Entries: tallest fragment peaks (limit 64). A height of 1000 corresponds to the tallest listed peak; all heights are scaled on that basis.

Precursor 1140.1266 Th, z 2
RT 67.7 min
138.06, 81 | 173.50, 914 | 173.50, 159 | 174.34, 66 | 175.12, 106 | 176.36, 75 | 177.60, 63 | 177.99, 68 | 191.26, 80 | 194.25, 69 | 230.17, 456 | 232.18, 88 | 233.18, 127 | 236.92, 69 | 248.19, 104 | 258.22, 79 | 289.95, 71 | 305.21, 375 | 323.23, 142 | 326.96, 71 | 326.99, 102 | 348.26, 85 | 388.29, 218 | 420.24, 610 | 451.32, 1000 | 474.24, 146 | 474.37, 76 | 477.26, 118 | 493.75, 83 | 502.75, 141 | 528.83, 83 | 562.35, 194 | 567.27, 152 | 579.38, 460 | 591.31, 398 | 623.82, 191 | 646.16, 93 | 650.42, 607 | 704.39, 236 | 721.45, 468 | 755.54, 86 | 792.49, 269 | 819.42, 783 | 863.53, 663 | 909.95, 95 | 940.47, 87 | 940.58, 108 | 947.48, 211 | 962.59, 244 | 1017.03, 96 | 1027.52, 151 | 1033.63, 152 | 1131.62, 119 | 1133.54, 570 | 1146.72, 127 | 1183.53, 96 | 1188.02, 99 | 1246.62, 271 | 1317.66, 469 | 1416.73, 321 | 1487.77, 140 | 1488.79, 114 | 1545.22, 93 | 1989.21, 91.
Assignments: 305.21 tag ion, 420.24 b(1), 451.32 y(1), 477.26 b(2), 562.35 y(2)-NH3, 579.38 y(2), 591.31 b(3), 650.42 y(3), 704.39 b(4), 721.45 y(4), 792.49 y(5), 819.42 b(5), 863.53 y(6), 947.48 b(6), 962.59 y(7), 1033.63 y(8), 1131.62 precursor-NH3++, 1133.54 b(8), 1146.72 y(9), 1246.62 b(9), 1317.66 b(10), 1416.73 b(11), 1487.77 b(12)
Call: [TMTpro]-DGNLDQGELAVAAAAQK[TMTpro]
Confidence in the match: very high, 99%
Modifications: a TMTpro tag on the N-terminus and a TMTpro tag on K17
Molecular formula: C85[13C]14H165N23[15N]4O33
Precursor mass error: -1.2 ppm
Share of listed intensity explained: 62%
Bonds covered: 15 of 16
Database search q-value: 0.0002
From protein: Valine--tRNA ligase, mitochondrial (Vars2, Q6MG21)

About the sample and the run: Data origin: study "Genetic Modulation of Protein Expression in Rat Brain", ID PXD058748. Sample: Rattus norvegicus. Protease used: trypsin. Data were collected with HCD fragmentation on Orbitrap Fusion.